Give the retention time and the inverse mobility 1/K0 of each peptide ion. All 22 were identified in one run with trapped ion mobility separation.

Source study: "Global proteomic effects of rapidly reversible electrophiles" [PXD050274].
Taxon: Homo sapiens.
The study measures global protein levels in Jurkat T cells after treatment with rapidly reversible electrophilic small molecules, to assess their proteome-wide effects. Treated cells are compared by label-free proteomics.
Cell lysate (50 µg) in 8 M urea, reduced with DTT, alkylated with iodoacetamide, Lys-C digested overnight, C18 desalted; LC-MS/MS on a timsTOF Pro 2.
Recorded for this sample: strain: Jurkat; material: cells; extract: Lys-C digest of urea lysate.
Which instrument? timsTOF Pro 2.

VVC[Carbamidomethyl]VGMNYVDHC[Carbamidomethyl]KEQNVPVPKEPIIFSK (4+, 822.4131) RT 33.7 min; 1/K0 = 1.026
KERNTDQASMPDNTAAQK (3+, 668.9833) RT 14.5 min; 1/K0 = 0.795
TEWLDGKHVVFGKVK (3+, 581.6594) RT 28.1 min; 1/K0 = 0.862
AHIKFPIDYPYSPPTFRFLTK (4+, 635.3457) RT 39.5 min; 1/K0 = 0.910
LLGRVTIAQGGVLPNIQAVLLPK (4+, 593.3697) RT 45.7 min; 1/K0 = 0.895
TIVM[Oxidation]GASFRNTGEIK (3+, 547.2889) RT 25.2 min; 1/K0 = 0.854
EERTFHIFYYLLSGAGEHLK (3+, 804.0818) RT 42.9 min; 1/K0 = 1.014
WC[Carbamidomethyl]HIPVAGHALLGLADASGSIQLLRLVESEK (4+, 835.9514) RT 46.7 min; 1/K0 = 1.088
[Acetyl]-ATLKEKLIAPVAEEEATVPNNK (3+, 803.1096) RT 33.9 min; 1/K0 = 0.948
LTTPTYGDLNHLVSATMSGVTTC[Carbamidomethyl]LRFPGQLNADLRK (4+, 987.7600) RT 47.7 min; 1/K0 = 1.137
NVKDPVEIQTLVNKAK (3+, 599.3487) RT 29.0 min; 1/K0 = 0.884
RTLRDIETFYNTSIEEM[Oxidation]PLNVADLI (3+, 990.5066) RT 48.1 min; 1/K0 = 1.014
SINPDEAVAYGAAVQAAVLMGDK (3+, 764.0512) RT 47.7 min; 1/K0 = 1.039
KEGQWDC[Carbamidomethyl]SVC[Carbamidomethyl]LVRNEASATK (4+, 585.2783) RT 27.6 min; 1/K0 = 0.854
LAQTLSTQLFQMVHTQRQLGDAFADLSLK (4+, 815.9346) RT 47.0 min; 1/K0 = 1.003
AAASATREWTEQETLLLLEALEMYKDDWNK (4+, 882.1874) RT 53.0 min; 1/K0 = 1.031
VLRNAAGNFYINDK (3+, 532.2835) RT 26.5 min; 1/K0 = 0.808
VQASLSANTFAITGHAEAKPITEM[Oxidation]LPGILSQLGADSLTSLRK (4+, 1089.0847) RT 46.1 min; 1/K0 = 1.245
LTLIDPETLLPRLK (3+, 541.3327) RT 45.6 min; 1/K0 = 0.811
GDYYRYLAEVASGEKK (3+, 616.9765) RT 32.3 min; 1/K0 = 0.858
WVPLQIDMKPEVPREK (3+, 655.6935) RT 34.5 min; 1/K0 = 0.897
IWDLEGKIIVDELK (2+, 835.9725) RT 41.3 min; 1/K0 = 1.109